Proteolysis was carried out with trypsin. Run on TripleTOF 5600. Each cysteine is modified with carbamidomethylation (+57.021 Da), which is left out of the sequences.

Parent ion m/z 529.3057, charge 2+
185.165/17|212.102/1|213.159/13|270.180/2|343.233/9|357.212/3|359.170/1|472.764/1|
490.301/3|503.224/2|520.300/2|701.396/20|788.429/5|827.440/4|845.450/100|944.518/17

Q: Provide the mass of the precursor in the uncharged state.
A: Result 1056.597 Da; calc: (m/z − 1.00728) × 2.

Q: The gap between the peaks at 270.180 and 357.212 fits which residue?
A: Measured gap 87.032 versus residue mass 87.032: a match to serine (S).

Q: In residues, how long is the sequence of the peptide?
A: 10 residues.

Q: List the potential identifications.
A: {"IVGSPNFPVK": "near certain, 99%"}

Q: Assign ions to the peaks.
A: 185.17 (a(2)), 212.10 (int. PN), 213.16 (b(2)), 270.18 (b(3)), 343.23 (y(3)), 357.21 (b(4)), 359.17 (int. PNF), 472.76 (y(9)^2+), 490.30 (y(4)), 520.30 (precursor-H2O^2+), 701.40 (y(6)), 788.43 (y(7)), 827.44 (y(8)-H2O), 845.45 (y(8)), 944.52 (y(9))

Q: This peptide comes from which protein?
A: Zona pellucida-binding protein 1 (ZPBP, Q29108), residues 62 to 71.

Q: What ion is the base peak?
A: m/z 845.450: y(8), the last 8 residues (GSPNFPVK), charge 1+.

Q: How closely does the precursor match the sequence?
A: The computed m/z is 529.3057; the error is therefore +0.1 ppm.

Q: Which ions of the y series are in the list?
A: y3, y4, y6, y7, y8 and y9.